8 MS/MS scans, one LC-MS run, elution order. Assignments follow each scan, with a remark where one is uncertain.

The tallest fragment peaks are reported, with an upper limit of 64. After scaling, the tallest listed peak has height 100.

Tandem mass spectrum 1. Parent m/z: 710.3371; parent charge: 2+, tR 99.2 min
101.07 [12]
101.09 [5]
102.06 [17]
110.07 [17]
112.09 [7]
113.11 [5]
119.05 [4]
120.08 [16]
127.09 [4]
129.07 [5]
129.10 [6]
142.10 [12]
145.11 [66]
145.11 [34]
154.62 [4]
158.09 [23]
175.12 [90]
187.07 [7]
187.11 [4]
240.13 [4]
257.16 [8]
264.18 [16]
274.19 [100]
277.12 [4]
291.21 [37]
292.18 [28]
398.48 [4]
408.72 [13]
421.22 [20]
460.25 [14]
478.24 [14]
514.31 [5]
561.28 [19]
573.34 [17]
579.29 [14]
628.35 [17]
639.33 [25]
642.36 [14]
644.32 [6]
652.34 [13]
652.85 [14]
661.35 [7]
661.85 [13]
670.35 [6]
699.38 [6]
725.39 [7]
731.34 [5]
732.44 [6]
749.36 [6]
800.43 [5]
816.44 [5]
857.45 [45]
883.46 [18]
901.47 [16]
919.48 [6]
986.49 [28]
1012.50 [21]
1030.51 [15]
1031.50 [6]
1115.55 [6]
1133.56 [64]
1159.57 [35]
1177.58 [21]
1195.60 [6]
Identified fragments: immonium E (102.06) | immonium R-NH3 (112.09) | immonium F (120.08) | intact tag (145.11) | y1-NH3 (158.09) | y1 (175.12) | internal EG (187.07) | y2-NH3 (257.16) | a1 (264.18) | y2 (274.19) | b1 (292.18) | b2 (421.22) | y4 (460.25) | b3 (478.24) | b4-H2O (561.28) | y5 (573.34) | b4 (579.29) | y6-H3PO4 (642.36) | precursor-H3PO4^2+ (661.35) | b6-H3PO4 (749.36) | y9-H3PO4 (901.47) | y10-H3PO4 (1030.51)
Call: (itraq4)-FEGTTS(ph)LGEVR
Match probability: 0.95
Precursor mass error: +2.2 ppm
Share of listed intensity explained: 49%
Bond coverage: 8 of 10
Order not shown by the fragments: T5-S6, G8-E9

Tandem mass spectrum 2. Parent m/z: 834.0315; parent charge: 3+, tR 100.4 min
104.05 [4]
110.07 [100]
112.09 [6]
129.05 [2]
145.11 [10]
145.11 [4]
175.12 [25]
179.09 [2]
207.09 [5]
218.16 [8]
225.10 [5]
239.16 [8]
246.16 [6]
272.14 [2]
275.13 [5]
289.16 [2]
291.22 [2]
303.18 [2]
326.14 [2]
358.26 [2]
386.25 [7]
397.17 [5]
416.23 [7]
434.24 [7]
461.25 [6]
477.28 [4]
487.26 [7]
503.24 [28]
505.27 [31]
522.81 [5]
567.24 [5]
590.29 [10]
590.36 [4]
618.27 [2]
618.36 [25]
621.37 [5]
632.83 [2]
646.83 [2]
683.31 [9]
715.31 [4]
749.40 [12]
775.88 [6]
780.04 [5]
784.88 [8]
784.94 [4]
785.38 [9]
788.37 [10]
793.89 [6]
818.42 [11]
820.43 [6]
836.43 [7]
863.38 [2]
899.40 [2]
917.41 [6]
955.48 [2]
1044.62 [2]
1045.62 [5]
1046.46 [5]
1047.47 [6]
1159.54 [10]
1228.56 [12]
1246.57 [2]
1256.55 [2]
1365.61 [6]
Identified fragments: immonium M (104.05) | immonium H (110.07) | immonium R-NH3 (112.09) | intact tag (145.11) | y1 (175.12) | internal SH-H2O (207.09) | a1 (218.16) | internal SH (225.10) | b1 (246.16) | y2-NH3 (272.14) | internal HH (275.13) | y2 (289.16) | b3-H2O (416.23) | b3 (434.24) | a4 (477.28) | b4-H2O (487.26) | y4-CH4SO (503.24) | b4 (505.27) | y4 (567.24) | b10-H3PO4^2+ (590.29) | a5 (590.36) | y5-CH4SO (618.27) | b5 (618.36) | b11-H3PO4^2+ (646.83) | y12-H3PO4^2+ (715.31) | b6 (749.40) | b13-H3PO4^2+ (775.88) | y7-CH4SO (788.37) | b7-H2O (818.42) | b7 (836.43) | y8-CH4SO (917.41) | b8-H2O (955.48) | y9-CH4SO (1046.46) | y9-CH4SO isotope (1047.47) | y10-CH4SO (1159.54)
Call: (itraq4)-TSTAIMSHHS(ph)LEEGLDM(ox)MNR
Match probability: 0.60
Other possibilities: (itraq4)-TSTAIMSHHS(ph)LEEGLDMM(ox)NR - 0.40
Localization is not certain.

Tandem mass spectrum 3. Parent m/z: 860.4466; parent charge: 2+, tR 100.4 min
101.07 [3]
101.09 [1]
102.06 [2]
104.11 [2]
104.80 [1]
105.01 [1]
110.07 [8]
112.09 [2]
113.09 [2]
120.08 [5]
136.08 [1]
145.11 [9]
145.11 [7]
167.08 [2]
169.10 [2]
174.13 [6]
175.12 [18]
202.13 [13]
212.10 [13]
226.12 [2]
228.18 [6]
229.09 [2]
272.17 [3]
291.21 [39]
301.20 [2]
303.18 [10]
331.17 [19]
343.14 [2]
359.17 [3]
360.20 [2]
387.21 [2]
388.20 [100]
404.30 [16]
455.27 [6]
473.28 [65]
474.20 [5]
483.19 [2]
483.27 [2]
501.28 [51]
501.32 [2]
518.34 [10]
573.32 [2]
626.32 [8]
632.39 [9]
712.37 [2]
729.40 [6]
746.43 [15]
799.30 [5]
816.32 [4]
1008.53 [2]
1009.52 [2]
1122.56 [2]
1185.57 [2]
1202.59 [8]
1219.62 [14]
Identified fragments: immonium E (102.06) | immonium F (120.08) | intact tag (145.11) | a1 (174.13) | b1 (202.13) | internal PN (212.10) | internal NN (229.09) | y1 (291.21) | a2 (303.18) | b2 (331.17) | internal NNN (343.14) | internal PNF (359.17) | a3 (360.20) | b3 (388.20) | y2 (404.30) | a4 (473.28) | internal PNFD (474.20) | b4-H2O (483.27) | b4 (501.28) | y3-NH3 (501.32) | y3 (518.34) | y4 (632.39) | b6 (712.37) | y5-NH3 (729.40) | y5 (746.43) | y7 (1008.53) | y7 isotope (1009.52) | y8 (1122.56) | y9-NH3 (1202.59) | y9 (1219.62)
Call: (itraq4)-GEGLPNFDNNNIK(itraq4)
Match probability: 0.99
Precursor mass error: -2.6 ppm
Share of listed intensity explained: 82%
Bond coverage: 11 of 12
Order not shown by the fragments: F7-D8

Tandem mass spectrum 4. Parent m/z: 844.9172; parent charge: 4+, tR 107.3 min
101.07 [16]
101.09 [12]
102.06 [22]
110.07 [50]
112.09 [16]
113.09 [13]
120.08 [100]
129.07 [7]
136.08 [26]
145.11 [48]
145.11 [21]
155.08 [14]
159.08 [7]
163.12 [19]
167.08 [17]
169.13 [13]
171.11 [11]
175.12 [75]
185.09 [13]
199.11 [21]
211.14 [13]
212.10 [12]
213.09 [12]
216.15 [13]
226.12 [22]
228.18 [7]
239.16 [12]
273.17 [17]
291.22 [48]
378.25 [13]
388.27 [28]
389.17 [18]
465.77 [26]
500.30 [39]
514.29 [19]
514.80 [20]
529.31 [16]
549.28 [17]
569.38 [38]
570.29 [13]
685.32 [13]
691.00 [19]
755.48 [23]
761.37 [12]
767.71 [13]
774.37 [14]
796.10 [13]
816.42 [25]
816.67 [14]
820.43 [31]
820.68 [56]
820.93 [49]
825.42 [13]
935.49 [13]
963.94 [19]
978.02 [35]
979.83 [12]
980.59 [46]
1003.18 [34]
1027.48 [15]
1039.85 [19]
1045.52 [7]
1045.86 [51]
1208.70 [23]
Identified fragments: immonium Q (101.07) | immonium E (102.06) | immonium H (110.07) | immonium R-NH3 (112.09) | immonium F (120.08) | intact tag (145.11) | y1 (175.12) | b1 (273.17) | y7^2+ (378.25) | y5 (569.38) | b17^3+ (685.32) | y7 (755.48) | precursor-H3PO4^4+ (820.43) | precursor-H3PO4^4+ isotope (820.68) | precursor-H3PO4^4+ 2nd isotope (820.93) | y9 (980.59) | b17^2+ (1027.48) | y11 (1208.70)
Call: (itraq4)-QAGS(ph)HSNSFRLSNGRTEDVEPQSVPLLAR
Match probability: 0.40
Other possibilities: (itraq4)-QAGSHS(ph)NSFRLSNGRTEDVEPQSVPLLAR - 0.30; (itraq4)-QAGSHSNS(ph)FRLSNGRTEDVEPQSVPLLAR - 0.10; (itraq4)-QAGSHSNSFRLS(ph)NGRTEDVEPQSVPLLAR - 0.05
Localization is not certain.

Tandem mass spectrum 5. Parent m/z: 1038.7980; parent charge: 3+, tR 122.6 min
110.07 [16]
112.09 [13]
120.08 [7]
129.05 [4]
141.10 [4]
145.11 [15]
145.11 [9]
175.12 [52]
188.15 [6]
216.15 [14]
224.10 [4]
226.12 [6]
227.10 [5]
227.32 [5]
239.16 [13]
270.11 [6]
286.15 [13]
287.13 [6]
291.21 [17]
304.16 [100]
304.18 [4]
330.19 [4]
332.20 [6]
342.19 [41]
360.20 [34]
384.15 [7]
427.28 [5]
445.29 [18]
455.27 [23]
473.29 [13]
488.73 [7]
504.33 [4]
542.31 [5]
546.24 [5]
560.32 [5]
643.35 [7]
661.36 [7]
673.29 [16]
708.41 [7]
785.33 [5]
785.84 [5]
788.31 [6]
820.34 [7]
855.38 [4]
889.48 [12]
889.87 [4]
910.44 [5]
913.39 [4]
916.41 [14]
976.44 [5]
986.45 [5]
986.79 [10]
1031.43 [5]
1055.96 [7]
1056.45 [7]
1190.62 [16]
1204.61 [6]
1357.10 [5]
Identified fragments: immonium R-NH3 (112.09) | immonium F (120.08) | intact tag (145.11) | y1 (175.12) | a1 (188.15) | b1 (216.15) | y2-H2O (286.15) | y2-NH3 (287.13) | y2 (304.16) | a3 (332.20) | b3-H2O (342.19) | b3 (360.20) | a4 (445.29) | b4-H2O (455.27) | b4 (473.29) | y8^2+ (488.73) | b5-H2O (542.31) | y9^2+ (546.24) | b5 (560.32) | b6-H2O (643.35) | b6 (661.36) | b8 (889.48) | y8 (976.44) | b11 (1204.61)
Call: (itraq4)-AGSISTLDSLDFARYS(ph)DDGNRETDER
Match probability: 0.60
Other possibilities: (itraq4)-AGSISTLDS(ph)LDFARYSDDGNRETDER - 0.15; (itraq4)-AGSISTLDSLDFARY(ph)SDDGNRETDER - 0.10
Localization is not certain.

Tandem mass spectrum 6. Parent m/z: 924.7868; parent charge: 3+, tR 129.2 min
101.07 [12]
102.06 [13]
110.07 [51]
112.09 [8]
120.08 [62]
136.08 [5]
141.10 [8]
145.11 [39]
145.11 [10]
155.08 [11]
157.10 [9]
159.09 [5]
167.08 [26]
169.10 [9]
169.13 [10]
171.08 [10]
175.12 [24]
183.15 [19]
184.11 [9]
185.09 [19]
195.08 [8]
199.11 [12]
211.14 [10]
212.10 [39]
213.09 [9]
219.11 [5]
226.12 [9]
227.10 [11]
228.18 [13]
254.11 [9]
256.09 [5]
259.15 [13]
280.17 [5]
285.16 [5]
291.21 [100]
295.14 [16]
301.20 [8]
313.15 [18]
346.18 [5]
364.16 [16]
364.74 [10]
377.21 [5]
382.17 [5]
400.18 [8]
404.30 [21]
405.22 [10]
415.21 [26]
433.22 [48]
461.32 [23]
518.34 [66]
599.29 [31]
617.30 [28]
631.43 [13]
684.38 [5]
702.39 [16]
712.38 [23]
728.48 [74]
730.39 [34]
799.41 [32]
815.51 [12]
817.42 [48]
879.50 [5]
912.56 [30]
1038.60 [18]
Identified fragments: immonium F (120.08) | intact tag (145.11) | internal SP-CO (157.10) | internal SP-H2O (167.08) | internal PL-CO (183.15) | internal PN-CO (184.11) | internal SP (185.09) | internal PL (211.14) | internal PN (212.10) | internal FA (219.11) | b1 (259.15) | y1 (291.21) | internal PNT-H2O (295.14) | internal PNT (313.15) | b2 (346.18) | y6^2+ (364.74) | internal SPNT (400.18) | y2 (404.30) | a3 (405.22) | b3-H2O (415.21) | b3 (433.22) | y3 (461.32) | y4 (518.34) | b5-H2O (599.29) | b5 (617.30) | y5 (631.43) | a6 (702.39) | b6-H2O (712.38) | y6 (728.48) | b6 (730.39) | b7-H2O (799.41) | y7 (815.51) | b7 (817.42) | y8 (912.56) | y10-H3PO4 (1038.60)
Call: (itraq4)-NSSPSISPNTSFASDGS(ph)PSPLGGIK(itraq4)
Match probability: 0.80
Other possibilities: (itraq4)-NSSPSISPNT(ph)SFASDGSPSPLGGIK(itraq4) - 0.05; (itraq4)-NSSPSISPNTS(ph)FASDGSPSPLGGIK(itraq4) - 0.05
Localization is not certain.

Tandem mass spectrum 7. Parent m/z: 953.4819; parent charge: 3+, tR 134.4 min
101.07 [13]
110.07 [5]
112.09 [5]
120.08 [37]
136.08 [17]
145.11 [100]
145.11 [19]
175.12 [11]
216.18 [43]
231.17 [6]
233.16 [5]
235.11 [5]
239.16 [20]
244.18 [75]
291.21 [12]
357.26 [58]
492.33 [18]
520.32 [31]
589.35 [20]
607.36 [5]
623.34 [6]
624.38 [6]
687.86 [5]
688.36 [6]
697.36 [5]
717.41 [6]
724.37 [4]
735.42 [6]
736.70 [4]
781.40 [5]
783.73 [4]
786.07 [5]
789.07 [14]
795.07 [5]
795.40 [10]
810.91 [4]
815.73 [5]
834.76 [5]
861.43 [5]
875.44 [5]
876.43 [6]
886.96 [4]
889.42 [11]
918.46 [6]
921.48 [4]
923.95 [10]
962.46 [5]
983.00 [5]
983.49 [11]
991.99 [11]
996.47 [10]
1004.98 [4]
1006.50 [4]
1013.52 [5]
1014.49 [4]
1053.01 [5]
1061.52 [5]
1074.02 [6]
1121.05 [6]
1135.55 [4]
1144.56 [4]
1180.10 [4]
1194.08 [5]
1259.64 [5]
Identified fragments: immonium Q (101.07) | immonium R-NH3 (112.09) | immonium F (120.08) | immonium Y (136.08) | intact tag (145.11) | a1 (216.18) | y2 (231.17) | internal SF (235.11) | b1 (244.18) | b2 (357.26) | a3 (492.33) | b3 (520.32) | b4-H2O (589.35) | b4 (607.36) | b10-H3PO4^2+ (623.34) | b11-H3PO4^2+ (687.86) | b11-H3PO4^2+ isotope (688.36) | b5-H2O (717.41) | b5 (735.42) | y7 (781.40) | y15-H3PO4^2+ (921.48) | y16-H2O^2+ (1004.98) | y17-H3PO4^2+ (1013.52) | y19-H3PO4^2+ (1121.05)
Call: (itraq4)-VIYSQPSTRS(ph)EGEFK(itraq4)QTSSFLV
Match probability: 0.35
Other possibilities: (itraq4)-VIYSQPS(ph)TRSEGEFK(itraq4)QTSSFLV - 0.25; (itraq4)-VIYSQPST(ph)RSEGEFK(itraq4)QTSSFLV - 0.20
Localization is not certain.

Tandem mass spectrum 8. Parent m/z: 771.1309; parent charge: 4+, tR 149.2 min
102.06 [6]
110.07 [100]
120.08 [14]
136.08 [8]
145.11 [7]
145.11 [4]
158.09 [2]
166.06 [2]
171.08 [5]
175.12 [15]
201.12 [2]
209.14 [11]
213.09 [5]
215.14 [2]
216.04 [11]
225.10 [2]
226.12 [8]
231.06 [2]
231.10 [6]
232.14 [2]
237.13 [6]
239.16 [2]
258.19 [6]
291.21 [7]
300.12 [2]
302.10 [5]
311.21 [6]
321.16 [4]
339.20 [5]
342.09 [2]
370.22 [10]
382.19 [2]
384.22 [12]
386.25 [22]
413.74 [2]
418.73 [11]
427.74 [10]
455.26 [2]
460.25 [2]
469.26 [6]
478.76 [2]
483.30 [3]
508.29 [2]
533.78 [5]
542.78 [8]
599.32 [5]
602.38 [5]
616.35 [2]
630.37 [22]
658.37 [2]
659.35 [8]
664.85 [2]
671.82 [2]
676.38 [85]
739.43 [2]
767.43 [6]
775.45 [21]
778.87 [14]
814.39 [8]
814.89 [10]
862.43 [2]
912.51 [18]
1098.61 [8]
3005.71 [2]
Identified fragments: immonium E (102.06) | immonium H (110.07) | immonium F (120.08) | immonium Y (136.08) | intact tag (145.11) | y1-NH3 (158.09) | y1 (175.12) | internal VH-CO (209.14) | internal TE-H2O (213.09) | immonium Y(ph) (216.04) | internal HS (225.10) | internal QP (226.12) | internal DD (231.06) | internal TE (231.10) | internal VH (237.13) | b1 (258.19) | internal DDA (302.10) | y2-NH3 (321.16) | internal PAGL (339.20) | internal PFH (382.19) | b5^2+ (384.22) | b2 (386.25) | b6-H2O^2+ (418.73) | b6^2+ (427.74) | b7-H2O^2+ (469.26) | b3 (483.30) | y4 (508.29) | b8-H2O^2+ (533.78) | b8^2+ (542.78) | b9^2+ (599.32) | a4 (602.38) | b4 (630.37) | y6-NH3 (659.35) | y6 (676.38) | a5 (739.43) | b5 (767.43) | y7 (775.45) | b12^2+ (778.87) | b13^2+ (814.39) | b13^2+ isotope (814.89) | b14-NH3^2+ (862.43) | y8 (912.51) | y10 (1098.61)
Call: (itraq4)-LQPFHSTELEDDAIY(ph)SVHVPAGLYR
Match probability: 0.95
Precursor mass error: +5.8 ppm
Share of listed intensity explained: 89%
Bond coverage: 16 of 24
Order not shown by the fragments: T7-E8, E10-D12, I14-Y15, S16-V17, P20-A21, G22-Y24

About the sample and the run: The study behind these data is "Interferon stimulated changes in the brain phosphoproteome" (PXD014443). Sample from Mus musculus. Experimental condition: material: primary astrocytes; extract: singly phosphorylated peptides; fraction: 2. The peptides result from digestion with trypsin. The data come from Q Exactive.